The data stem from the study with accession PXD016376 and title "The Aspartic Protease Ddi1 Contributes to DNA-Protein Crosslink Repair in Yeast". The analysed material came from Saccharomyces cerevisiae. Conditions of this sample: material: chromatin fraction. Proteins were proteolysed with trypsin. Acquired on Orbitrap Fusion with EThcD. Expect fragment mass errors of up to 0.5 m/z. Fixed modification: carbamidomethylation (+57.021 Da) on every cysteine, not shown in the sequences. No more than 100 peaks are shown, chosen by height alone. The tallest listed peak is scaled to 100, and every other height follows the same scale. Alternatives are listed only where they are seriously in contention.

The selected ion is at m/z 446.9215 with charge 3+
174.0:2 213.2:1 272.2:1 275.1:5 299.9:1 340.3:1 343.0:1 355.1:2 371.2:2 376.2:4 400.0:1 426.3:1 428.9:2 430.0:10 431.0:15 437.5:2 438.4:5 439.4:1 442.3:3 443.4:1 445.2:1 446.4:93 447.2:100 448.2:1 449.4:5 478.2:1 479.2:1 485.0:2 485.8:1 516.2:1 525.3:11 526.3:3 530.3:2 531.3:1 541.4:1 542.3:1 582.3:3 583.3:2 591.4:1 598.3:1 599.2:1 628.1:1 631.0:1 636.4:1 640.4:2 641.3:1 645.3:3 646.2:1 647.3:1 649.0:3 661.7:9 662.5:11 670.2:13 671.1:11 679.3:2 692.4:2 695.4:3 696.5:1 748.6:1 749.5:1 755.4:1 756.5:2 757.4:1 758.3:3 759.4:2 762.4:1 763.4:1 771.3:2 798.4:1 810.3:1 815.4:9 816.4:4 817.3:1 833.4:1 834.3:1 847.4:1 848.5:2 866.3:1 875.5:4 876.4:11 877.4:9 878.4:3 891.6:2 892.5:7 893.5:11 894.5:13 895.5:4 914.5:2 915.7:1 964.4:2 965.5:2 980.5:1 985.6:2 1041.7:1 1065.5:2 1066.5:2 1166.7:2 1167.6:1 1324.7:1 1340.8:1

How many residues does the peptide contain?
Residue count: 13.

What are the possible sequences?
RTTGPDIGVAVPR
Probability: 0.99

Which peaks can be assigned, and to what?
174.0 is c1 | 272.2 is y2 | 275.1 is c2 | 355.1 is z3 | 371.2 is y3 | 376.2 is c3 | 426.3 is z4 | 442.3 is y4 | 449.4 is b9++ | 485.0 is b10++ | 525.3 is z5 | 530.3 is c5 | 582.3 is z6 | 598.3 is y6 | 695.4 is z7 | 758.3 is c7 | 798.4 is b8 | 810.3 is z8 | 815.4 is c8 | 914.5 is c9 | 964.4 is z10 | 980.5 is y10 | 985.6 is c10 | 1065.5 is z11 | 1166.7 is z12

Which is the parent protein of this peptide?
DNA-directed RNA polymerase I subunit RPA190 (RPA190, P10964), residues 1338 to 1350.

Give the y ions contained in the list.
y2, y3, y4, y6 and y10.

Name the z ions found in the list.
z3, z4, z5, z6, z7, z8, z10, z11 and z12.

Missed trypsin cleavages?
Total missed: 1 (after R1).